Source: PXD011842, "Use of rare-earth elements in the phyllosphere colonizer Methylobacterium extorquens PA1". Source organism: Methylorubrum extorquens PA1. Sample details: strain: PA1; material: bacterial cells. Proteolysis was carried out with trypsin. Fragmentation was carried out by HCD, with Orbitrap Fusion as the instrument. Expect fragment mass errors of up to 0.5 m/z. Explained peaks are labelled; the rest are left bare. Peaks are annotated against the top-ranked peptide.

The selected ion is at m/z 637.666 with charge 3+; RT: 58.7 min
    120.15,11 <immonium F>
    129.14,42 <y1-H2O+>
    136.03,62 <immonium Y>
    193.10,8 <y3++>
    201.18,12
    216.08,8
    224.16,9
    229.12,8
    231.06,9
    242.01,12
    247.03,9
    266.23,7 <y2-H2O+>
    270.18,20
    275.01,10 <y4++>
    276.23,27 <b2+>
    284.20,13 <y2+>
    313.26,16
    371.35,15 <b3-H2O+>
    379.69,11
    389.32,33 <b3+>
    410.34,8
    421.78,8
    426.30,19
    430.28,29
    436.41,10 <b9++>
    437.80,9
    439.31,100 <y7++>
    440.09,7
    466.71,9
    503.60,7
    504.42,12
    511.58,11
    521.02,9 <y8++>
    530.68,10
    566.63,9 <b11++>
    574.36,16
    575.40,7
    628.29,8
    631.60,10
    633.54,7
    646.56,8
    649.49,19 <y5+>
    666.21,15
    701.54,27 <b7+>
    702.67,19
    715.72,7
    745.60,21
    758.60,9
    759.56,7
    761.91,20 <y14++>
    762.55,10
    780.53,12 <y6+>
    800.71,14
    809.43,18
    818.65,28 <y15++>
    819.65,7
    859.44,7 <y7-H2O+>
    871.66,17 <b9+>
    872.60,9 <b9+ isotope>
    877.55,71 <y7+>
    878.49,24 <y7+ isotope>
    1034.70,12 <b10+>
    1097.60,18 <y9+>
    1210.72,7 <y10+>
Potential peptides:
1. FKIPSGAIGYPMTYTHK - very high
Calculated mass: 1909.9760 Da; Intensity explained: 60%; Cleavages seen: 11 of 16; Observed mass: 1909.976 Da